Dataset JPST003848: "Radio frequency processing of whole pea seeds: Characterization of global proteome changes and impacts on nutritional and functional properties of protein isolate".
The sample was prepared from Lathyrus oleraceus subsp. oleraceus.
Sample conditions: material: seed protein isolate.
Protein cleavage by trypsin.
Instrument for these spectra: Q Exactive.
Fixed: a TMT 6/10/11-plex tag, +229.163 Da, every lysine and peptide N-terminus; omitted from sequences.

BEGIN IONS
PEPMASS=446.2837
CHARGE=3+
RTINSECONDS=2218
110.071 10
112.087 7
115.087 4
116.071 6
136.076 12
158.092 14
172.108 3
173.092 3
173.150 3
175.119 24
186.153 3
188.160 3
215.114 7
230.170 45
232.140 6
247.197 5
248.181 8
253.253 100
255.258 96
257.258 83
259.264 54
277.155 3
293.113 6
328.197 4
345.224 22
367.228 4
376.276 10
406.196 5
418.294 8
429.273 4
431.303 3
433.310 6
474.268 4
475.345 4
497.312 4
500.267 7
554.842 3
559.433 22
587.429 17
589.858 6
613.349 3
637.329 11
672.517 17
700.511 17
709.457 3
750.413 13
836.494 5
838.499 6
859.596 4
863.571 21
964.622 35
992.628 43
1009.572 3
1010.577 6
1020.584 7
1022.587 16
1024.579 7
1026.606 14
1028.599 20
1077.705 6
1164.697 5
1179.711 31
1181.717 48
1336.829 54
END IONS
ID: KIYEIGR
Probability: 0.99
Alternatives: n/a
Error: +0.9 ppm
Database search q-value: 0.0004
Measured neutral mass: 1335.829 Da
Order not shown by the fragments: none
Ions assigned:
y1 175.119
y2 232.140
y3 345.224
y4 474.268
y5 637.329
y6 750.413
b1 587.429
b2 700.511
b3 863.571
y1-NH3 158.092
y2-NH3 215.114
y3-NH3 328.197
a1 559.433
a2 672.517
parent 1336.829
int IYE 406.196
R-NH3 immonium 112.087
Y immonium 136.076
whole tag 230.170